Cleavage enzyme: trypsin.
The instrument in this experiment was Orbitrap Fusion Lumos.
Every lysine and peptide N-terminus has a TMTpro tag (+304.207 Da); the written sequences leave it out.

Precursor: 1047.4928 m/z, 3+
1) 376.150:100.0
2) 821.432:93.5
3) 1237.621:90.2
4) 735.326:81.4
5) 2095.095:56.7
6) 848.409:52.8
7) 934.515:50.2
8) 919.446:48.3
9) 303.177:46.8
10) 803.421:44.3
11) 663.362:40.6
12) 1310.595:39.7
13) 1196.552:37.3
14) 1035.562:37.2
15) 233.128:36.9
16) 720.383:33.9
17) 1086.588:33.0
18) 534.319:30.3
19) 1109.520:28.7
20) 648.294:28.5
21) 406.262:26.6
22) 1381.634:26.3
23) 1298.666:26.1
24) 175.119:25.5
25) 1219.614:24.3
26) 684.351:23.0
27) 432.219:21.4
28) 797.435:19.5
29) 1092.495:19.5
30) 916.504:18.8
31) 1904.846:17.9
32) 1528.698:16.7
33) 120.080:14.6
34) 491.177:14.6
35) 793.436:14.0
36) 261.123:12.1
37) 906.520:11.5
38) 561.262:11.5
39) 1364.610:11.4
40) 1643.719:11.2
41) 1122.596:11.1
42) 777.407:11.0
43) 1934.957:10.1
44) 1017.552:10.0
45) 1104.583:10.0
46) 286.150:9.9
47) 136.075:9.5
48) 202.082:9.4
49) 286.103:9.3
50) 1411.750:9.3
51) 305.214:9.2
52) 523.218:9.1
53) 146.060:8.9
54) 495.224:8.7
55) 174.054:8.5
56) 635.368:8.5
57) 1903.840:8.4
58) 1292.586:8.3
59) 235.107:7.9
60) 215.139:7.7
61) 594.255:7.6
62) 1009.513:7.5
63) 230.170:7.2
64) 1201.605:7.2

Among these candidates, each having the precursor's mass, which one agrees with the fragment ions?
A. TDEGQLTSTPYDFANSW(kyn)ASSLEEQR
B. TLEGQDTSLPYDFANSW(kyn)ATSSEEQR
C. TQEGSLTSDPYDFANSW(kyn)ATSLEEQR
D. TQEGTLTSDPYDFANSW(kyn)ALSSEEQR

Select D (TQEGTLTSDPYDFANSW(kyn)ALSSEEQR). For the b and y ions, the match counts are 15 for A, 7 for B, 8 for C and 24 for D.

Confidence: probable, 90%
Annotation: 175.119 (y1); 303.177 (y2); 432.219 (y3); 561.262 (y4); 648.294 (y5); 735.326 (y6); 848.409 (y7); 919.446 (y8); 1109.520 (y9); 1196.552 (y10); 1310.595 (y11); 1381.634 (y12); 1528.698 (y13); 1643.719 (y14); 1903.840 (y16); 406.262 (b1); 534.319 (b2); 663.362 (b3); 720.383 (b4); 821.432 (b5); 934.515 (b6); 1035.562 (b7); 1122.596 (b8); 1237.621 (b9); 286.150 (y2-NH3); 1092.495 (y9-NH3); 1292.586 (y11-H2O); 1364.610 (y12-NH3); 803.421 (b5-H2O); 916.504 (b6-H2O); 1017.552 (b7-H2O); 1104.583 (b8-H2O); 1219.614 (b9-H2O); 635.368 (a3); 793.436 (a5); 906.520 (a6); 202.082 (NS internal); 215.139 (TL internal); 233.128 (PY-CO internal); 261.123 (PY internal); 376.150 (DPY internal); 491.177 (DPYD internal); 523.218 (PYDF internal); 594.255 (PYDFA internal); 120.080 (immonium F); 136.075 (immonium Y); 305.214 (intact tag); 1904.846 (y16 isotope)